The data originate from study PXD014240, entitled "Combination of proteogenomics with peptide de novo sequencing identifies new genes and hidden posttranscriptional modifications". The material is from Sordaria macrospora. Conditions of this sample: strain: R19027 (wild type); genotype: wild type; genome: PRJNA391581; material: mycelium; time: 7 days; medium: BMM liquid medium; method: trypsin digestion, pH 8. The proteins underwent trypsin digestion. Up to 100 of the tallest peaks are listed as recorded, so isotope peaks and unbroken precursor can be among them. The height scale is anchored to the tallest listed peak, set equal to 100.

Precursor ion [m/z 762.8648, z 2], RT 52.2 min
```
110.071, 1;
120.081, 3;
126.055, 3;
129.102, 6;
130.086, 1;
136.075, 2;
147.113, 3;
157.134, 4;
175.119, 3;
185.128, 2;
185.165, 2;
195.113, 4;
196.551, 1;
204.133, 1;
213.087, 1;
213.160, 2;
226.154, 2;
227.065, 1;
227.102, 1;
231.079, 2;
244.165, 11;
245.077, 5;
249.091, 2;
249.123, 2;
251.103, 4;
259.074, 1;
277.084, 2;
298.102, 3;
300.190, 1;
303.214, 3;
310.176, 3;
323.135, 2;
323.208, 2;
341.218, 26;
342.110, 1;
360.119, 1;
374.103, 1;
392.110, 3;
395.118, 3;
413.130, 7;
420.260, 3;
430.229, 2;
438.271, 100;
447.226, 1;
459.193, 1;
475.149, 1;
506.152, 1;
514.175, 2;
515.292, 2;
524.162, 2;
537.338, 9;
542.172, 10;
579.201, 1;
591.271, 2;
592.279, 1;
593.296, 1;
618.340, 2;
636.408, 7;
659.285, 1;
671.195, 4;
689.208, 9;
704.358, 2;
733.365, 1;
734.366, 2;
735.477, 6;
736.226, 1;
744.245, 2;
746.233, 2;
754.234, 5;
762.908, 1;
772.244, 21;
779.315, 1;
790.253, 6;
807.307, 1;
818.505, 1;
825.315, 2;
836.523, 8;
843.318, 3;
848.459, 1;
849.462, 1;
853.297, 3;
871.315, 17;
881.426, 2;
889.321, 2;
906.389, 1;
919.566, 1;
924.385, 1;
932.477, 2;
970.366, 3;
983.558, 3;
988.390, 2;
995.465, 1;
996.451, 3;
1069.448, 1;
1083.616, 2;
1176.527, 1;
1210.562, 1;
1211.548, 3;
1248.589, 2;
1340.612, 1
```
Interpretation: (pyro)-QGEDEM(ox)TVVVPPPK
Conf.: 0.99
Modified residues: cyclisation to pyroglutamate on the N-terminus and oxidation on M6; Formula: C66H105N15O24S; Explained intensity: 74%; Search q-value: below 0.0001; Protein match: PCI domain-containing protein (SMACR_03664, A0A8S9A1V5); Measured neutral mass: 1523.715 Da; Order not shown by the fragments: Q1-E3
Peak assignments: y4 at 438.271 | y3 at 341.218 | b7-H2O at 772.244 | b8-H2O at 871.315 | y2 at 244.165 | b5 at 542.172 | b6 at 689.208 | y5 at 537.338 | y8 at 836.523 | y6 at 636.408 | b4 at 413.130 | b7 at 790.253 | y7 at 735.477 | y1-H2O at 129.102 | int ED at 245.077 | int PP at 195.113 | b6-H2O at 671.195 | y9 at 983.558 | b4-H2O at 395.118 | b3 at 298.102 | int DEM(ox) at 392.110 | y4-H2O at 420.260 | y1 at 147.113 | b5-H2O at 524.162 | int EM(ox) at 277.084 | int M(ox)T-H2O at 231.079 | b9 at 988.390 | y2-H2O at 226.154 | y3-H2O at 323.208 | b8 at 889.321 | a5 at 514.175 | int M(ox)T at 249.091 | y9-CH4SO at 919.566 | b10-H2O at 1069.448 | int DEM(ox)-H2O at 374.103 | y1-NH3 at 130.086 | y8-H2O at 818.505 | int TVV at 300.190 | int M(ox)TVV at 447.226 | int EM(ox)-H2O at 259.074 | int ED-H2O at 227.065
Further peaks fit a co-eluting peptide: AIESQDFDGAMALR, 2+, precursor 762.36. Ions: y1 at 175.119 | b2 at 185.128 | y6 at 618.340 | y7 at 733.365 | b8 at 906.389 | y9 at 995.465